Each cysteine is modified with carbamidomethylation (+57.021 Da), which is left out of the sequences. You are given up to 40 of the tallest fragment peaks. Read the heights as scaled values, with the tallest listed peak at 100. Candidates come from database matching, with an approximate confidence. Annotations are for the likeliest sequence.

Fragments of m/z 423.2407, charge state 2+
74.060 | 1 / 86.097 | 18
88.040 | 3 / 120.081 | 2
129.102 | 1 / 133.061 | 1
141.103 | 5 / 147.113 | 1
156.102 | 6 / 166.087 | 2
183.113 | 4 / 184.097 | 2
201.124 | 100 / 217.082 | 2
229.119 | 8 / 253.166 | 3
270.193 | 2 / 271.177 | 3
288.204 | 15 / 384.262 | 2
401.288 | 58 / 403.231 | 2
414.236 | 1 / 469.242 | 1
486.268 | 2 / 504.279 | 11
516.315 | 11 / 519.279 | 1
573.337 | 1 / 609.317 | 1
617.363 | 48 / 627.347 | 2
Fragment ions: 86.097 L/I immonium; 217.082 b2; 270.193 y2-H2O; 271.177 y2-NH3; 288.204 y2; 384.262 y3-NH3; 401.288 y3; 414.236 p-H2O++; 516.315 y4
Matches:
#1 SELN[Deamidated]IRI, high, 99%
Theoretical neutral mass: 844.4654 Da | Precursor mass error: +1.7 ppm | Bonds covered: 4 of 6 | Precursor neutral mass: 844.467 Da | Order taken from the database: S1-E2, R6-I7

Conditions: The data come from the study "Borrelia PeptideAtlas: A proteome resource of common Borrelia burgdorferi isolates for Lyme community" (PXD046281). Sampled organism(s): Borreliella burgdorferi. Conditions of this sample: run type: fraction series; strain: B31-5A4; extract: total proteome, high pH reversed-phase fractionation; fraction: fraction 12.